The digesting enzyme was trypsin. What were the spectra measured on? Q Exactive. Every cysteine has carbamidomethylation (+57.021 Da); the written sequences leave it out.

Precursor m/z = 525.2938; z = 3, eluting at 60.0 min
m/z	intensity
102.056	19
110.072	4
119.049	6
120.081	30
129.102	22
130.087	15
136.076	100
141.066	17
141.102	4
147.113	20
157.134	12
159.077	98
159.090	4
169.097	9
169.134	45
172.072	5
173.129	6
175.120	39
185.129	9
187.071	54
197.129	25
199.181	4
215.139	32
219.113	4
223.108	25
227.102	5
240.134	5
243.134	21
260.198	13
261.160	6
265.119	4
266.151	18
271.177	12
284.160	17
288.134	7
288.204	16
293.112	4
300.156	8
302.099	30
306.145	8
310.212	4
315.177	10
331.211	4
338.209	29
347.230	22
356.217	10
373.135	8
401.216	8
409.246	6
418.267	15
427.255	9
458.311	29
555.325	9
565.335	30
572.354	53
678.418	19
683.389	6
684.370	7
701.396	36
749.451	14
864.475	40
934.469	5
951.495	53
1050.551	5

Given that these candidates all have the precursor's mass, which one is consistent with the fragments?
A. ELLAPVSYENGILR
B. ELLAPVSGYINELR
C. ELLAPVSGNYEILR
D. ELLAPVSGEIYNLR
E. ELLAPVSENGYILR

Result: A, ELLAPVSYENGILR. Compare the matched b and y ions: 10 for A, 8 for B, 7 for C, 7 for D and 7 for E.

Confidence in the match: 0.99
Peak labels:
102.056  a(1)
136.076  immonium Y
141.102  int. AP-CO
157.134  int. LA-CO
169.097  int. AP
169.134  int. PV-CO
172.072  int. NG
175.120  y(1)
185.129  int. LA
197.129  int. PV
215.139  a(2)
243.134  b(2)
265.119  int. YE-CO
266.151  int. PVS-H2O
271.177  y(2)-NH3
284.160  int. PVS
288.204  y(2)
293.112  int. YE
338.209  b(3)-H2O
356.217  b(3)
409.246  b(4)-H2O
427.255  b(4)
458.311  y(4)
555.325  y(5)-NH3
572.354  y(5)
683.389  y(6)-H2O
684.370  y(6)-NH3
701.396  y(6)
934.469  y(8)-NH3
951.495  y(8)
1050.551  y(9)
Likely co-fragmented peptide: DADALFASLK (2+), giving y(1) 147.113, b(2) 187.071, y(2) 260.198, b(3) 302.099, y(3) 347.230, b(4) 373.135, y(4) 418.267, y(5) 565.335, y(6) 678.418